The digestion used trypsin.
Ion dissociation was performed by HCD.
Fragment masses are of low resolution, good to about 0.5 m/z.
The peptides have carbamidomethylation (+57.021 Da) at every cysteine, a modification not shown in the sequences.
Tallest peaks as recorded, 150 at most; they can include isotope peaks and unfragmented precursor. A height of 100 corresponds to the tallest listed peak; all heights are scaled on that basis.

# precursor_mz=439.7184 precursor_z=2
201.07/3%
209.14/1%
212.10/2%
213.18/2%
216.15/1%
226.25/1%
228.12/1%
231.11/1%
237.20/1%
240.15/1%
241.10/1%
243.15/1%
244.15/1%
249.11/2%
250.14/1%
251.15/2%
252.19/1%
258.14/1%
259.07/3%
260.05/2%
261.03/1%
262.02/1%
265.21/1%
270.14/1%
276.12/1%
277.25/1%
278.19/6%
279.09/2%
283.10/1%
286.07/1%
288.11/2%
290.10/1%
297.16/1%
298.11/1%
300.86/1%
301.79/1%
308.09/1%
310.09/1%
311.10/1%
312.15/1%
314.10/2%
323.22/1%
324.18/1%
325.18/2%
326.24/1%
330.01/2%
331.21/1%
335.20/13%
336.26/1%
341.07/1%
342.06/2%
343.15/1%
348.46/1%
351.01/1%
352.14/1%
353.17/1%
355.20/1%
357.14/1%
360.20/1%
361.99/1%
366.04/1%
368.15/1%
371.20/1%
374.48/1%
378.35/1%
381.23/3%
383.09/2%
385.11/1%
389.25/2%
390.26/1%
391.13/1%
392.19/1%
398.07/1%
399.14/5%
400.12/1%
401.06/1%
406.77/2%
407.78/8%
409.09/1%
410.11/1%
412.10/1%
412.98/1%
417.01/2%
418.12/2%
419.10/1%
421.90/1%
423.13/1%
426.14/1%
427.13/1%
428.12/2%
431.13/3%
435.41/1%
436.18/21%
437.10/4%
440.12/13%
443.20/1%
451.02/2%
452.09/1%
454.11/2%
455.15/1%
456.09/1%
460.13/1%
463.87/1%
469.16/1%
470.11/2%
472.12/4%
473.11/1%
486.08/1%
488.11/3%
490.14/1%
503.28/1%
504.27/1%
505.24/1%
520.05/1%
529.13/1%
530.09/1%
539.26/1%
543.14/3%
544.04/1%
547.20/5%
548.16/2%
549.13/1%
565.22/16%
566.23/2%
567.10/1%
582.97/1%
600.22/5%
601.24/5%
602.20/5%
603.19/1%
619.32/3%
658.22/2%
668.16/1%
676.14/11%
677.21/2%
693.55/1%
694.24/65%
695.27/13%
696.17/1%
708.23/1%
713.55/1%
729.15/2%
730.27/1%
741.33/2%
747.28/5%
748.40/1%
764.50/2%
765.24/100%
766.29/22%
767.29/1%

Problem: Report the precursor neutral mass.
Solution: 877.422 Da, which is the difference m/z − 1.00728 multiplied by 2.

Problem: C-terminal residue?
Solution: Lysine (K)

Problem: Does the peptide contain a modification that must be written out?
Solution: No.

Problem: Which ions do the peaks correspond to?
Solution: y2 +MK (278.19); y3 +G (335.20); y4 +T (436.18); y5 +E (565.22); y6 +E (694.24); y7 +A (765.24); y7²⁺ (383.09); b3 +IAE (314.10); b6 +ETG (601.24); y5-H2O (547.20); y7-H2O (747.28); y4 13C (437.10); y5 13C (566.23); y6 13C (695.27); y7-H2O 13C (748.40); y7 13C (766.29)

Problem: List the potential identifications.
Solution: IAEETGMK
Certainty: secure, 99%
Alternatives: none close

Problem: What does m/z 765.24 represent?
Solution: m/z 765.24 is identified as y7, representing the last 7 residues (AEETGMK), charge 1+.

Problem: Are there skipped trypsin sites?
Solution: No site was missed.